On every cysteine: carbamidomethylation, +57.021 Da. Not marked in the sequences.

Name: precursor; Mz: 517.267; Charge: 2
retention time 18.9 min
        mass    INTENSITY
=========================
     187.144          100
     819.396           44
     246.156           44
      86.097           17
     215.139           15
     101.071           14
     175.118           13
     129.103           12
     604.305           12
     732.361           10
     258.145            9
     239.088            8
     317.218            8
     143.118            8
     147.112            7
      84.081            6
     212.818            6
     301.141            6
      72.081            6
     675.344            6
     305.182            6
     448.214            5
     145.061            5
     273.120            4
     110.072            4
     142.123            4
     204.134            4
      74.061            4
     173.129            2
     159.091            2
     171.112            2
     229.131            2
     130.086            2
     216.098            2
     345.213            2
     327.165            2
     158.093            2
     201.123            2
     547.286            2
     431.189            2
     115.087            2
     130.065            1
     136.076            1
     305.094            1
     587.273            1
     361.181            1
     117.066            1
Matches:
- TLSGAGVSDAR, probability 99%
Molecular formula: C41H72N14O17
Backbone bonds with an ion: 9 of 10
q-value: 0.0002
Assigned peaks:
72.081  imm. V
74.061  a1
86.097  imm. L/I
117.066  SG-CO internal
145.061  SG internal
158.093  y1-NH3
173.129  LS-CO internal
175.118  y1
187.144  a2
201.123  LS internal
215.139  b2
216.098  SGA internal
229.131  y2-NH3
246.156  y2
258.145  LSG internal
273.120  SGAG internal
361.181  y3
431.189  y4-NH3
448.214  y4
547.286  y5
587.273  y6-NH3
604.305  y6
675.344  y7
732.361  y8
819.396  y9

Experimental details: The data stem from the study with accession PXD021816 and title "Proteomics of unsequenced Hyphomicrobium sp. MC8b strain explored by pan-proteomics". Sample organism: Hyphomicrobium sp. MC8b. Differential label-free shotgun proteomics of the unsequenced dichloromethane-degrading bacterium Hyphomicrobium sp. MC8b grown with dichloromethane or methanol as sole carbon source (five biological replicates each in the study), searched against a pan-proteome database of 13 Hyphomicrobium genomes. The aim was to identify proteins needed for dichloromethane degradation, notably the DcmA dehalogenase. Sample details: strain: MC8b; material: cells; medium: mineral minimal medium; time: exponential phase; genome: PRJEB40967. Protein cleavage by trypsin. Tandem mass spectra were obtained on Q Exactive HF.